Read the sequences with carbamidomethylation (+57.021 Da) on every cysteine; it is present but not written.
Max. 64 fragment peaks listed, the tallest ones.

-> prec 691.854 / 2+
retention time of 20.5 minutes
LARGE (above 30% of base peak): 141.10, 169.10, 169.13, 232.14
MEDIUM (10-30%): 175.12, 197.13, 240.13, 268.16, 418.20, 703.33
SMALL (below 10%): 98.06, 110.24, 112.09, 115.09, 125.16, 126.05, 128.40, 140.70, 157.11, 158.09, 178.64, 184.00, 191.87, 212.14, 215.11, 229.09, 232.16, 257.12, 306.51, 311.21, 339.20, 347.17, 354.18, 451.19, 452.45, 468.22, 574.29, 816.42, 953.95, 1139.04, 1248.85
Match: VPAANNIEVGADGR, probability 0.99
PTMs: none | Explained intensity: 88% | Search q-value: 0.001 | Observed mass: 1381.693 Da
Peak assignments: [(112.09, "immonium R-NH3"), (141.10, "internal PA-CO"), (157.11, "y1-H2O"), (158.09, "y1-NH3"), (169.10, "internal PA"), (169.13, "a2"), (175.12, "y1"), (197.13, "b2"), (215.11, "y2-NH3"), (229.09, "internal NN"), (232.14, "y2"), (240.13, "internal PAA"), (257.12, "internal AAN"), (268.16, "b3"), (311.21, "a4"), (339.20, "b4"), (347.17, "y3"), (354.18, "internal PAAN"), (418.20, "y4"), (574.29, "y6"), (703.33, "y7"), (816.42, "y8")]

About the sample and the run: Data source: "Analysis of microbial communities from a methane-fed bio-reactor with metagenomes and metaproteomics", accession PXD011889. Microbial communities from a methane-fed bioreactor using selenate as the electron acceptor were studied to link community members to methane oxidation and selenate reduction. Metagenomes from biological replicates served as the protein database for metaproteomic detection of expressed proteins. Experimental condition: organism: bioreactor microbial community (Methylocystis, Pseudoxanthomonas, Meiothermus); treatment: methane with selenate as electron acceptor. Protease: trypsin. Acquisition: HCD on Q Exactive Plus.